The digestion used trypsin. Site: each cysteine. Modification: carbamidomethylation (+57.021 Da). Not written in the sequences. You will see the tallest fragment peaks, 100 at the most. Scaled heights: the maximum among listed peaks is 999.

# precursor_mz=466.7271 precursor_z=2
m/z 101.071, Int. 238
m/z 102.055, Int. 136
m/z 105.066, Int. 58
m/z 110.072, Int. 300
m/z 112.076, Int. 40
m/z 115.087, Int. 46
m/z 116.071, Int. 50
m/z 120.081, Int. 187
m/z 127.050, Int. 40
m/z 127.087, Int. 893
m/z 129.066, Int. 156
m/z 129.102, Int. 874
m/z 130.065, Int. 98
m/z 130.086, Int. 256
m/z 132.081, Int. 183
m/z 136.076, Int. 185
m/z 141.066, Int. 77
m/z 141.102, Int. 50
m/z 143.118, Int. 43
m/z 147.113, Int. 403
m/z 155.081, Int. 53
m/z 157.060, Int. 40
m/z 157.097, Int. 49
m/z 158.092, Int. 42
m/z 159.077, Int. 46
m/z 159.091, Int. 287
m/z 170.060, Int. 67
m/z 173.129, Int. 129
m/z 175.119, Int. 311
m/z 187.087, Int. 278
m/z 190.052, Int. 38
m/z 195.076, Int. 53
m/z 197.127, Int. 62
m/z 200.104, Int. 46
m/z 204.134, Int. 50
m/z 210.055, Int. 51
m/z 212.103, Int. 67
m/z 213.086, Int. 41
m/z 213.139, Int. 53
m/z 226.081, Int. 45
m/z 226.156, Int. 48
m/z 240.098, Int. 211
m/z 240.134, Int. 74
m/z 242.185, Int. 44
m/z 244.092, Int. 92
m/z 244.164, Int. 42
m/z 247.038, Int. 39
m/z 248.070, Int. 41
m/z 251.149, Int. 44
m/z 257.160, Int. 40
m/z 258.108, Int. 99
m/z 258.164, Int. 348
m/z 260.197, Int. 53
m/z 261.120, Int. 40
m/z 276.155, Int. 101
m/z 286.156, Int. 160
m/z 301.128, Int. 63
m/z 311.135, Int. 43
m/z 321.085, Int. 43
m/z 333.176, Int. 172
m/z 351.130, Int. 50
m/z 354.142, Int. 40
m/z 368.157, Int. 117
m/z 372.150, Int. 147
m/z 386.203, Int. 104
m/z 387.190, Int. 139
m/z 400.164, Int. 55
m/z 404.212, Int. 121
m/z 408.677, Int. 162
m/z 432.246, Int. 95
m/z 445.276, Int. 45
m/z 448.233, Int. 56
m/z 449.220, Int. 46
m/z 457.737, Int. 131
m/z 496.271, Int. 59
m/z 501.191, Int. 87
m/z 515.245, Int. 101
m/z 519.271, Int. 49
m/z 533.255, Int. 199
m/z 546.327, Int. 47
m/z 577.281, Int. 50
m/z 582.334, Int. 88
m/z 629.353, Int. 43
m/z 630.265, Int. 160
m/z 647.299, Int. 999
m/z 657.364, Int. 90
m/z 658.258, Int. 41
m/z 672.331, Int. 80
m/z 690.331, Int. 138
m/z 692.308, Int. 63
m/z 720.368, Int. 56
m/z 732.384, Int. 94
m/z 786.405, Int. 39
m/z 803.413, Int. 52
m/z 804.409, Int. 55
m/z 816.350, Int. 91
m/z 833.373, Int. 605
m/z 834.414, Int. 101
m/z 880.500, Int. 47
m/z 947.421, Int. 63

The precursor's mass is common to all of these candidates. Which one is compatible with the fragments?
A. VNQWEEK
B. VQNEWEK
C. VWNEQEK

Answer: C
Match counts for b and y ions: 3 for A, 3 for B and 7 for C.

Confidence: very strong
Ions assigned:
| m/z | ion |
|---|---|
| 647.299 | y5 |
| 129.102 | y1-H2O |
| 833.373 | y6 |
| 147.113 | y1 |
| 258.164 | a2 |
| 159.091 | imm W |
| 130.086 | y1-NH3 |
| 101.071 | imm Q |
| 533.255 | y4 |
| 408.677 | y6-NH3²⁺ |
| 286.156 | b2 |
| 630.265 | y5-NH3 |
| 372.150 | internal NEQ |
| 387.190 | y3-NH3 |
| 102.055 | imm E |
| 404.212 | y3 |
| 386.203 | y3-H2O |
| 515.245 | y4-H2O |
| 276.155 | y2 |
| 816.350 | y6-NH3 |
| 501.191 | internal NEQE |
| 354.142 | internal NEQ-H2O |